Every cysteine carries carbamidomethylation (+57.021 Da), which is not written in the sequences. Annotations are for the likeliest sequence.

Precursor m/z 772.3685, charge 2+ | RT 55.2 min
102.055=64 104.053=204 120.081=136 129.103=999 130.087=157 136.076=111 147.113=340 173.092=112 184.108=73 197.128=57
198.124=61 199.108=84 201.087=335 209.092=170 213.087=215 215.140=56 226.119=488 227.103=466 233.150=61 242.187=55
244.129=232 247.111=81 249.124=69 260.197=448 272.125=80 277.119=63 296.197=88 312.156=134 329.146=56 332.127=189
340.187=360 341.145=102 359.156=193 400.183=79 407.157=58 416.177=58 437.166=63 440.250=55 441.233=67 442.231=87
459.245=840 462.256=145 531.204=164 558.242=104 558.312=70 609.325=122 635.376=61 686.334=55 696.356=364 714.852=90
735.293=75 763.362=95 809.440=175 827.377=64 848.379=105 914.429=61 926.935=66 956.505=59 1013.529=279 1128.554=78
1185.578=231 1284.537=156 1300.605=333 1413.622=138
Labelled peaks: 129.103 [y1-18], 226.119 [b2-18], 227.103 [b2-17], 260.197 [y2], 696.356 [y6], 147.113 [y1], 1300.605 [y12], 1013.529 [y9], 244.129 [b2], 1185.578 [y11], 359.156 [b3], 809.440 [y7], 531.204 [b5], 130.087 [y1-17], 1284.537 [b12], 462.256 [y4], 120.081 [imm. F], 609.325 [y5], 848.379 [b8], 341.145 [b3-18], 763.362 [precursor-18(2+)], 714.852 [y13(2+)], 1128.554 [y10], 735.293 [b7], 437.166 [internal SFSD], 956.505 [y8], 416.177 [b4], 242.187 [y2-18]
Sequence: DKDGDGFISFSDLK
Probability correct: 99%
Modifications: none
Formula: C68H102N16O25
Calculated monoisotopic mass: 1542.7202 Da
Error: +1.5 ppm
Intensity explained: 58%
Bond coverage: 12 of 13
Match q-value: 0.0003
Protein match: Calmodulin-like isoform X1 (LOC116309065, A0A6P8J5S5)
Position in protein: 129-142
Observed mass: 1542.722 Da
Order not shown by the fragments: S11-D12

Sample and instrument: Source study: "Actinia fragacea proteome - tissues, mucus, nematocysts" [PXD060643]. organism=Actinia fragacea. Conditions of this sample: extract: SDT buffer protein extract, trypsin digest. The digesting enzyme was trypsin. Spectra were recorded on Q Exactive HF using HCD fragmentation.